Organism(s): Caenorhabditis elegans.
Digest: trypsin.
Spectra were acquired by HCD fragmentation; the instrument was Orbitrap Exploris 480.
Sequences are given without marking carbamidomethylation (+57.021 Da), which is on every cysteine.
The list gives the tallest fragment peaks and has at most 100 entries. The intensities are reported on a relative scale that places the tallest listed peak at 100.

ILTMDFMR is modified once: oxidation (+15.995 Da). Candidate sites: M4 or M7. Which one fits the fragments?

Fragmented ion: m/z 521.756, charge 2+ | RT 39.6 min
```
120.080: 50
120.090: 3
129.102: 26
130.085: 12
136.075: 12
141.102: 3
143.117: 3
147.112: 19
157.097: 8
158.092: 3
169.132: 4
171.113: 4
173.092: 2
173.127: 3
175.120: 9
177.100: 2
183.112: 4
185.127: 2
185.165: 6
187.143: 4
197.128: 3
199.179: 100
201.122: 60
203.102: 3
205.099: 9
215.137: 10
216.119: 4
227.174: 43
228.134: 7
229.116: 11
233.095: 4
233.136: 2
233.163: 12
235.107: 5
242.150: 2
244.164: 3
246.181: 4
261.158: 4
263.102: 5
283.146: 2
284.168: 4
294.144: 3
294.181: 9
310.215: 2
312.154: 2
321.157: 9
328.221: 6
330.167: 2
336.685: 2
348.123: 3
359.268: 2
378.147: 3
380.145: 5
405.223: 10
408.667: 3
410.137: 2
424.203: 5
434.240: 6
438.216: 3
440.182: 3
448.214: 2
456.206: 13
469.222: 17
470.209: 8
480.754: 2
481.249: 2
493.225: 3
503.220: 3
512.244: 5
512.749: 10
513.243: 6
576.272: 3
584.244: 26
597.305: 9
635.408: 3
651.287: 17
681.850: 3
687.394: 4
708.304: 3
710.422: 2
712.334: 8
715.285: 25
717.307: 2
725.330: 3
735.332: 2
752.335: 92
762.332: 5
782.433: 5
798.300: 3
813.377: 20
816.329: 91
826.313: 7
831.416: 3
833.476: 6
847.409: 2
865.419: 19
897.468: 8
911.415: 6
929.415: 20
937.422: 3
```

Answer: M7 (ILTMDFM[+15.9949]R). Compatible with y3 at 469.222 and y4 at 584.244: M7. Not compatible: M4.

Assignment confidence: firm
Peak labels:
199.179 a2
752.335 y6-64
816.329 y6
120.080 F immonium
227.174 b2
584.244 y4
715.285 y5
929.415 y7
865.419 y7-64
469.222 y3
651.287 y5-64
456.206 y7-18^2+
512.749 precursor-18^2+
405.223 y3-64
215.137 LT internal
175.120 y1
205.099 TM-28 internal
328.221 b3
911.415 y7-18
513.243 precursor-17^2+
235.107 DF-28 internal
263.102 DF internal
187.143 LT-28 internal
233.095 TM internal
197.128 LT-18 internal
158.092 y1-17
348.123 TMD internal
408.667 y6^2+
310.215 b3-18
410.137 DFM[+15.9949] internal